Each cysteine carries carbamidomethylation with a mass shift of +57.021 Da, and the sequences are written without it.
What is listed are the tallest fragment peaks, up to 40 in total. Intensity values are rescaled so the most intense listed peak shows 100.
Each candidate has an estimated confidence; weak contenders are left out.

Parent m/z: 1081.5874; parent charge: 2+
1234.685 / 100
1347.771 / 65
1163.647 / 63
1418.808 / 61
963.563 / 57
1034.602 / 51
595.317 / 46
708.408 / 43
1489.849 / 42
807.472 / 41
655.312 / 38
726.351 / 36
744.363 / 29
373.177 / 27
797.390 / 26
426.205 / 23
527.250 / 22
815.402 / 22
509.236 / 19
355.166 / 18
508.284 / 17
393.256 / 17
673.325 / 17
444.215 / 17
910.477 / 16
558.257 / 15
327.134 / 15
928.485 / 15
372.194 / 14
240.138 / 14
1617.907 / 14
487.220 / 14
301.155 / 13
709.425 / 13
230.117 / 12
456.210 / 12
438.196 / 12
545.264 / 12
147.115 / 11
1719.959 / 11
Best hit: ASVDATQAALAEAGVVLSDFVK
Match probability: 99%
Competing matches: none close
Modified residues: none
Molecular formula: C95H156N24O33
Calculated monoisotopic mass: 2161.1267 Da
Mass error: +15.5 ppm
Intensity explained: 90%
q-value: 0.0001
Annotated peaks:
147.115 → y1
230.117 → int TQ
240.138 → b3-18
301.155 → int ATQ
355.166 → b4-18
372.194 → int ATQA
373.177 → b4
393.256 → y3
426.205 → b5-18
444.215 → b5
508.284 → y4
527.250 → b6-18
545.264 → b6
595.317 → y5
655.312 → b7-18
673.325 → b7
708.408 → y6
726.351 → b8-18
744.363 → b8
797.390 → b9-18
807.472 → y7
815.402 → b9
910.477 → b10-18
928.485 → b10
963.563 → y9
1034.602 → y10
1163.647 → y11
1234.685 → y12
1347.771 → y13
1418.808 → y14
1489.849 → y15
1617.907 → y16

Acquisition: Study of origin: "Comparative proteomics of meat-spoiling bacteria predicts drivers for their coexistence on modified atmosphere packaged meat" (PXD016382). The sample: material: bacterial cells; medium: meat simulation medium; time: exponential growth phase. Enzyme used for proteolysis: trypsin. MS/MS on Q Exactive HF-X, fragmentation by HCD.